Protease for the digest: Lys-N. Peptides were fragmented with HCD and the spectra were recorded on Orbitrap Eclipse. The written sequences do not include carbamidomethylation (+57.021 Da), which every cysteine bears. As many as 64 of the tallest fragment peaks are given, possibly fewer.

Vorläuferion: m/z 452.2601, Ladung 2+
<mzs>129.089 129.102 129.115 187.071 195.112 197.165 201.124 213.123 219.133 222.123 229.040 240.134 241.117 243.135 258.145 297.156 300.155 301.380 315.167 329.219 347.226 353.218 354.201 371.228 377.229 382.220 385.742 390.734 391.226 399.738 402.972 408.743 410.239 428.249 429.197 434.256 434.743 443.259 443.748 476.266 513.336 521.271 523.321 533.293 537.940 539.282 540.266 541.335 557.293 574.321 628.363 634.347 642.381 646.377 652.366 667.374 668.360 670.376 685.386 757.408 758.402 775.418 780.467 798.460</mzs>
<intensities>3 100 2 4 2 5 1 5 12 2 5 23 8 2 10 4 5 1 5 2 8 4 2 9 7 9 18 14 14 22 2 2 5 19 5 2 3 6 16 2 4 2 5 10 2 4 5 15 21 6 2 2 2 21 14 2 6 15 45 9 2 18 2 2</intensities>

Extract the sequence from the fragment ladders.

Precursor: m/z 452.2601; charge: 2+; neutral mass: 902.506 Da.

Stepping through the y ions from the C-terminus, beginning from water plus a proton (19.018):
y2 219.133: +200.115 = maybe L/I + S, or T + V; order not shown
y3 347.226: +128.093 = K
y4 476.266: +129.040 = E
y5 533.293: +57.027 = G
y6 646.377: +113.084 = L/I
y7 775.418: +129.041 = E
Subtract the last y ion from the whole peptide (MH+): 128.09 = K

The b series goes from the N-terminus, and its starting value is a proton (1.007):
b2 258.145: +257.138 = maybe E + K, or R + T; order not shown
b3 371.228: +113.083 = L/I
b4 428.249: +57.021 = G
b5 557.293: +129.044 = E
b6 685.386: +128.093 = K
b7 798.460: +113.074 = L/I
Subtract the last b ion from the whole peptide (MH+, less water): 87.04 = S

The sequence assigned to this spectrum is KELGEKLS, and its computed mass is 902.507 Da. The ladders do not distinguish L from I.

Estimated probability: 98%
Labelled peaks:
685.386 → b6
240.134 → b2-H2O
399.738 → b7 2+
557.293 → b5
646.377 → y6
428.249 → b4
775.418 → y7
443.748 → p-NH3 2+
391.226 → b7-NH3 2+
390.734 → b7-H2O 2+
219.133 → y2
258.145 → b2
533.293 → y5
371.228 → b3
757.408 → y7-H2O
241.117 → b2-NH3
347.226 → y3
443.259 → p-H2O 2+
668.360 → b6-NH3
410.239 → b4-H2O
429.197 → int ELGE
300.155 → int ELG
540.266 → b5-NH3
315.167 → int GEK
297.156 → int GEK-H2O
187.071 → int GE
539.282 → b5-H2O
353.218 → b3-H2O
780.467 → b7-H2O
798.460 → b7
667.374 → b6-H2O
628.363 → y6-H2O
354.201 → b3-NH3
476.266 → y4
329.219 → y3-H2O
243.135 → int EL
201.124 → y2-H2O